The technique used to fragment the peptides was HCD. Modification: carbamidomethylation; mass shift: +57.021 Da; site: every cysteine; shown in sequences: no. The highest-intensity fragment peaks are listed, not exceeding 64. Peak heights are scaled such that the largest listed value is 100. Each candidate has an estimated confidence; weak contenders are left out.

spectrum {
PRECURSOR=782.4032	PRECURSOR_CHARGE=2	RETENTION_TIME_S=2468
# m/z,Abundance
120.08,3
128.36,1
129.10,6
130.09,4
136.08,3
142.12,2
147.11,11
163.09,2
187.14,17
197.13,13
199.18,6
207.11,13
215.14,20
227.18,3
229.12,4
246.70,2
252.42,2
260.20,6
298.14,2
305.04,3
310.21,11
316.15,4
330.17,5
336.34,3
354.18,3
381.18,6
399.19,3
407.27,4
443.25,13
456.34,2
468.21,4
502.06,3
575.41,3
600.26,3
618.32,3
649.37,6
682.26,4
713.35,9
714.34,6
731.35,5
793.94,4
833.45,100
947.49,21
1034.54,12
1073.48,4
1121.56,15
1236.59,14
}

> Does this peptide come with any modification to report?
Yes. Modification list: deamidation on N4.

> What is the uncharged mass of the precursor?
1562.792 Da, i.e. (m/z − 1.00728) × 2.

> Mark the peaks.
147.11  y1 +K
260.20  y2 +L
407.27  y3 +F
649.37  y6 +GNA
833.45  y8 +PS
947.49  y9 +N
1034.54  y10 +S
1121.56  y11 +S
1236.59  y12 +N[+0.9840]
215.14  b2 +IT
443.25  b4 +LN[+0.9840]
731.35  b7 +SSN
129.10  y1-H2O
130.09  y1-NH3
197.13  b2-H2O
310.21  b3-H2O
713.35  b7-H2O
714.34  b7-NH3
187.14  a2
229.12  internal LN[+0.9840]
298.14  internal LN[+0.9840]S-H2O
316.15  internal LN[+0.9840]S
330.17  internal TLN[+0.9840]
120.08  immonium F

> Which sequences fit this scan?
  ITLN[+0.9840]SSNPSGNAFLK (very high, 99%)

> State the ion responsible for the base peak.
At m/z 833.45: y8, corresponding to the last 8 residues (PSGNAFLK), charge 1+.

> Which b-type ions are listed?
b2, b4 and b7.

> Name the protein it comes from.
Glutamyl aminopeptidase (ENPEP, Q07075), residues 604 to 618.